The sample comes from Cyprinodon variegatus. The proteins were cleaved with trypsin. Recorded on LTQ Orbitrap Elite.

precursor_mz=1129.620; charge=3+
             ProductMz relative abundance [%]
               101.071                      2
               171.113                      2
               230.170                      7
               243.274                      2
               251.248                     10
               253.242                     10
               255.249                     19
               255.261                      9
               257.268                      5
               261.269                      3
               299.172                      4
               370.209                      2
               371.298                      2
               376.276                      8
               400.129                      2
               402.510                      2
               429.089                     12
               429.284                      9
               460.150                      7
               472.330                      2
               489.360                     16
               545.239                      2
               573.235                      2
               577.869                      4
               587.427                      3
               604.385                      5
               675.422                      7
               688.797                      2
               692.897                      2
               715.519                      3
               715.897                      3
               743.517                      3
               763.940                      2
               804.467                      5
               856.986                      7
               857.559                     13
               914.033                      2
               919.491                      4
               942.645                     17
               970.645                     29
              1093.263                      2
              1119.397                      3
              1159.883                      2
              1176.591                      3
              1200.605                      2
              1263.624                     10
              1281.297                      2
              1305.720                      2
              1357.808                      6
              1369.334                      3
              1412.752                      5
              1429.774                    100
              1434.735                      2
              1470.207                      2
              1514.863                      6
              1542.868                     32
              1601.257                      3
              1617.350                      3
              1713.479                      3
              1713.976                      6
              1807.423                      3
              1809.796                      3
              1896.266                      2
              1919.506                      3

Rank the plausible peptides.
{"[+229.1629]-K[+229.1629]GVNLPSC[+57.0215]DLIGLQAVSEQDEADLK[+229.1629]": "99%"}

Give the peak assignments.
101.07 is immonium Q, 171.11 is int. IG, 230.17 is intact tag, 299.17 is int. GLQ, 370.21 is int. GLQA, 376.28 is y(1), 429.28 is b(4)^2+, 460.15 is int. PSC[+57.0215]D, 472.33 is y(2)-NH3, 489.36 is y(2), 573.24 is int. PSC[+57.0215]DL, 577.87 is b(7)^2+, 587.43 is b(1), 604.39 is y(3), 675.42 is y(4), 715.52 is a(3), 743.52 is b(3), 804.47 is y(5), 856.99 is b(12)^2+, 857.56 is b(4), 919.49 is y(6), 942.65 is a(5), 970.65 is b(5), 1176.59 is y(8), 1263.62 is y(9), 1412.75 is b(9)-NH3, 1429.77 is b(9), 1542.87 is b(10)

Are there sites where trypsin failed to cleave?
Uncut after K1; total 1.

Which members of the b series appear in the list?
b1, b3, b4, b5, b7, b9, b10 and b12.